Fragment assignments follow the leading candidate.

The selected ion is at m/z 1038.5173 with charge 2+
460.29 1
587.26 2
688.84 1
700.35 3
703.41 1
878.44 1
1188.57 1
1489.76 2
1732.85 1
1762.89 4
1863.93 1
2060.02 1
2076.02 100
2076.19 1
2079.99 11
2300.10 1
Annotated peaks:
460.29 y_4
703.41 y_6 +KD
688.84 y_12 2+
1489.76 y_13 +L
1732.85 y_15 +DQ
587.26 b_5
700.35 b_6 +L
2076.02 prec
Peptide: LTEDQLPSC[+57.0215]ESLKDTIAR - very likely
Elemental formula: C86H146N24O33S
Mass error: -0.2 ppm
Share of listed intensity explained: 84%
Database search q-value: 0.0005
From protein: Phosphoglycerate mutase 1 (PGAM1, P18669)
Taxon: Homo sapiens
Observed mass: 2075.020 Da

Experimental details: The biological source of the sample is Homo sapiens. Sample conditions: strain: Caco-2; material: cells. Enzymatic digestion was performed using trypsin. MS/MS acquired on Q Exactive. Peaks come from MaxQuant's processed lists, in which most multiply charged fragments are given as 1+.